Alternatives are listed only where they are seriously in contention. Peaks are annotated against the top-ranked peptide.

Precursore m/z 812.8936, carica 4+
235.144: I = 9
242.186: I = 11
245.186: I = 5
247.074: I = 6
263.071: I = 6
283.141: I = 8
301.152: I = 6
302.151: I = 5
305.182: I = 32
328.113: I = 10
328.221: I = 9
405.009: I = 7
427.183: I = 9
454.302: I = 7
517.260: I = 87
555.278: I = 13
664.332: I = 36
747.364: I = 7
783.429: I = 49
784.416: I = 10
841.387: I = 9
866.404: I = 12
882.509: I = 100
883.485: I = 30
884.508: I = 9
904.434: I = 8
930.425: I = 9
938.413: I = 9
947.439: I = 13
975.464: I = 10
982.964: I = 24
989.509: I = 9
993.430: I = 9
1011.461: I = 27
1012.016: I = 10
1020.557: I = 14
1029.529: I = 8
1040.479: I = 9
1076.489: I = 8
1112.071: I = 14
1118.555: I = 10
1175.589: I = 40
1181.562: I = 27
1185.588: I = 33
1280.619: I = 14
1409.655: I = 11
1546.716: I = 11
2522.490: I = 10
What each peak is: y3 at 305.182, y5 at 517.260, y6 at 664.332, y9 at 1011.461, y11 at 1181.562, y12 at 1280.619, y13 at 1409.655, y14 at 1546.716, y17²⁺ at 947.439, y18²⁺ at 982.964, b3 at 328.221, b7 at 783.429, b8 at 882.509, b11 at 1185.588, y7-CH4SO at 747.364, y9-H2O at 993.430, b22-NH3²⁺ at 1175.589, internal LK at 242.186, internal MD at 247.074, internal PDD at 328.113, internal PDDV at 427.183
What it could be:
  TLLKPDDVMDGVASM[Oxidation]IHEVGIEAM[Oxidation]FPDGTK (probable, 90%)
Modifications: oxidation on M15 and oxidation on M24
Chemical formula: C140H226N34O48S3
Monoisotopic mass: 3247.5451 Da
Precursor mass error: +0.1 ppm
Source protein: Urease subunit alpha (ureA, P14916)
Species: Helicobacter pylori
Order not shown by the fragments: T1-L3, K4-D7, M9-G11, S14-I16, G20-I21, E22-M24, P26-D27, G28-K30

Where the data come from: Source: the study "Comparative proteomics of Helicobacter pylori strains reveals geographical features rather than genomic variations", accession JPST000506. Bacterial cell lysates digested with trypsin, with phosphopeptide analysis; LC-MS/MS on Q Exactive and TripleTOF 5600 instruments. Conditions of this sample: organism: Helicobacter pylori. Digested with trypsin.